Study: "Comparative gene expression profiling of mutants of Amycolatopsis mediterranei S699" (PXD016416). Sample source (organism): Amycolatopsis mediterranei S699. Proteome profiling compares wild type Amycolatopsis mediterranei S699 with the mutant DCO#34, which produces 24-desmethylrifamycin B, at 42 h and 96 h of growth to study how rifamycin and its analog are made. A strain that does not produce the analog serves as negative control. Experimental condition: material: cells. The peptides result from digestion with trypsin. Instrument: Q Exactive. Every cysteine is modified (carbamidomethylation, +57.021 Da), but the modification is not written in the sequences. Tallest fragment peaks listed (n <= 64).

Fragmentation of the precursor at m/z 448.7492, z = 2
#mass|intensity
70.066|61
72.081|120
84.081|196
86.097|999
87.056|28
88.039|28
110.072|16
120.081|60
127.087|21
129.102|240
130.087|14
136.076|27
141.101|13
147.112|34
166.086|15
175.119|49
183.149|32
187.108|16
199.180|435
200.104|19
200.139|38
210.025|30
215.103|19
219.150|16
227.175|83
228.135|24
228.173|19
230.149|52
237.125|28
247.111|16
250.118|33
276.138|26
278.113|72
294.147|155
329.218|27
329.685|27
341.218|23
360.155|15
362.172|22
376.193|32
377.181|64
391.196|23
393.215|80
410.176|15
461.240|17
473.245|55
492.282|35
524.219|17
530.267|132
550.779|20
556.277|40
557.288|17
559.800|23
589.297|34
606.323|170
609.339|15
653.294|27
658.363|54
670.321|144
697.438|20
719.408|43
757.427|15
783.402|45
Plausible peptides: {"LLNYVM[Oxidation]K": 0.99}
PTMs: oxidation on M6 | Mass error: +0.1 ppm | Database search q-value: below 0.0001 | Protein match: Small ribosomal subunit protein uS15 (rpsO, A0A9R0UBK1) | Position in protein: 66-72 | Protein's organism: Amycolatopsis mediterranei | Residues the ladder does not order: none
Peak identities:
- 72.081: immonium V
- 84.081: immonium K-17
- 86.097: immonium L/I
- 87.056: immonium N
- 129.102: y1-18
- 130.087: y1-17
- 136.076: immonium Y
- 147.112: y1
- 199.180: a2
- 200.139: internal-LN-28
- 227.175: b2
- 228.135: internal-LN
- 230.149: y2-64
- 247.111: internal-VM[Oxidation]
- 250.118: internal-NY-28
- 276.138: y2-18
- 278.113: internal-NY
- 294.147: y2
- 329.218: y3-64
- 341.218: b3
- 376.193: y3-17
- 377.181: internal-NYV
- 391.196: internal-LNY
- 393.215: y3
- 410.176: internal-YVM[Oxidation]
- 492.282: y4-64
- 524.219: internal-NYVM[Oxidation]
- 556.277: y4
- 606.323: y5-64
- 653.294: y5-17
- 670.321: y5
- 719.408: y6-64
- 783.402: y6
Further peaks fit a co-eluting peptide: KVDVFVKGPGSGR/3 at m/z 449.26, with y1 175.119, y5 473.245, y6 530.267, y7 658.363, y8 757.427